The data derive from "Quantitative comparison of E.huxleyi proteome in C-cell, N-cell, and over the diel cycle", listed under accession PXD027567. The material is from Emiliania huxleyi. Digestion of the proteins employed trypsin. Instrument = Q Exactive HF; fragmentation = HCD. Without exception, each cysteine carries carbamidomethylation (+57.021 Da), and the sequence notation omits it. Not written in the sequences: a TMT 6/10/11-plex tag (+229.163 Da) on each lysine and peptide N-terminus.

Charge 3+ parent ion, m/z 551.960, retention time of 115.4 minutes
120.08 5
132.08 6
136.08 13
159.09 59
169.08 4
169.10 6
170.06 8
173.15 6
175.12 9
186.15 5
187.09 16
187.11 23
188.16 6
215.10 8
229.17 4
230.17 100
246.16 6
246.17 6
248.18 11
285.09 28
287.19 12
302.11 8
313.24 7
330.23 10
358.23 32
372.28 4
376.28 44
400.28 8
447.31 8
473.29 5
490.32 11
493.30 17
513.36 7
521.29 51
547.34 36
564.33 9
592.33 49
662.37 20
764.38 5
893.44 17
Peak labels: 230.17 cleaved tag, 159.09 immonium W, 521.29 b3, 592.33 b4, 376.28 y1, 547.34 y3, 358.23 b2, 187.11 internal DV-CO, 662.37 y4, 493.30 a3, 893.44 b6, 136.08 immonium Y, 287.19 b1, 490.32 y2, 330.23 a2, 564.33 a4, 215.10 internal DV, 302.11 internal WD, 473.29 y2-NH3
What it could be:
- GAYAWDVDGNK | 99%
Formula: C69[13C]8H114N16[15N]2O22; Calculated monoisotopic mass: 1652.8564 Da; Intensity explained: 76%; Cleavages seen: 9 of 10; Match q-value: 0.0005; Measured neutral mass: 1652.858 Da; Order not fixed by the main ion series: W5-D6